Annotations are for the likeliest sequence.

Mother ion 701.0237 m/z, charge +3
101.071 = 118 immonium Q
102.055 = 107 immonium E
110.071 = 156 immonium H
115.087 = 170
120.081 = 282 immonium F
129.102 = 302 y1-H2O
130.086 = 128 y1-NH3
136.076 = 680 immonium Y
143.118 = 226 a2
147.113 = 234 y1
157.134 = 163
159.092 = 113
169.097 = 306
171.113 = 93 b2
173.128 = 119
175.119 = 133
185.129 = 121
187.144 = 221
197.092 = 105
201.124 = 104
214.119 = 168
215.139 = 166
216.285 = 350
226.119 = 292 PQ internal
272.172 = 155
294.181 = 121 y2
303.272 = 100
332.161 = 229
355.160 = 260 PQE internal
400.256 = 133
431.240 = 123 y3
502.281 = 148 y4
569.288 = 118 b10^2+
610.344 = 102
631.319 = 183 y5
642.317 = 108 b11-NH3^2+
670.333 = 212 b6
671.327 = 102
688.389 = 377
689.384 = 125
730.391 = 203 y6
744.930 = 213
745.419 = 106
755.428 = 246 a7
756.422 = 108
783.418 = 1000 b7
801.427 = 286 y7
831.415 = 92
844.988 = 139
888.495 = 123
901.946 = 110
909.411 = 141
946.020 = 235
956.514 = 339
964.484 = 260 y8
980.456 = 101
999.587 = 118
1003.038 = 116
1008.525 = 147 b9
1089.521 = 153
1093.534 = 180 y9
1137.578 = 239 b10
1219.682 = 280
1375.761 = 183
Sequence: AVDRPMLPQEYAVEAHFK
Reliability: high
Explained intensity: 51%
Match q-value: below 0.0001
Source protein: Arf-GAP with dual PH domain-containing protein 1 (ADAP1, O75689)
Protein's organism: Homo sapiens
Measured neutral mass: 2100.049 Da
Order not fixed by the main ion series: A1-V2, D3-M6, P8-Q9

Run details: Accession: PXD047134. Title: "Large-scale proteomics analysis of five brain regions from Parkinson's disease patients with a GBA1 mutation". Species of origin: Homo sapiens. Digest: trypsin. Data were collected with HCD fragmentation on Q Exactive HF.